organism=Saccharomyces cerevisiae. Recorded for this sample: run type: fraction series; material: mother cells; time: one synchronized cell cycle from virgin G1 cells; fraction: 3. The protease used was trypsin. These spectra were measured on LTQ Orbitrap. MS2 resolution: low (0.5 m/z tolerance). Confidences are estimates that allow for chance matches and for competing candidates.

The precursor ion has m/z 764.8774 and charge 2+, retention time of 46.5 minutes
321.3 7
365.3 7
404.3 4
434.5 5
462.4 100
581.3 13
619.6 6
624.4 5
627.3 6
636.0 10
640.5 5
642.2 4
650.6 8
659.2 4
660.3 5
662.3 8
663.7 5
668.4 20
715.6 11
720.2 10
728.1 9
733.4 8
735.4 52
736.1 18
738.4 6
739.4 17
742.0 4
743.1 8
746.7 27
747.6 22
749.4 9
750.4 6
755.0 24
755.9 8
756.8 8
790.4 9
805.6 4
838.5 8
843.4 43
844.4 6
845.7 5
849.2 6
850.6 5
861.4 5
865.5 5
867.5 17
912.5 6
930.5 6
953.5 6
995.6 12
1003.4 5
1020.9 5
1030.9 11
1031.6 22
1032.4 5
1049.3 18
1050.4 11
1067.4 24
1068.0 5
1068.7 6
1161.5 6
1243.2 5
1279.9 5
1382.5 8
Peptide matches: {"EEFQQQASLPSMK(+6)": "secure"}
Modified residues: a heavy SILAC label on K13; Chemical formula: C59[13C]6H103N17O23S; Calculated monoisotopic mass: 1527.7335 Da; Explained intensity: 23%; Bonds covered: 6 of 12; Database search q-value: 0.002; Protein match: Trehalose synthase complex regulatory subunit TPS3 (TPS3, P38426); Position in protein: 220-232; Precursor neutral mass: 1527.740 Da
Peak identities: y_5 (581.3) | y_6 (668.4) | y_7 (739.4) | y_8 (867.5) | y_8++ (434.5) | y_9 (995.6) | y_11++ (636.0) | b_5 (662.3) | b_6 (790.4) | b_7 (861.4) | y_8-NH3 (850.6) | b_7-H2O (843.4) | b_8-H2O (930.5)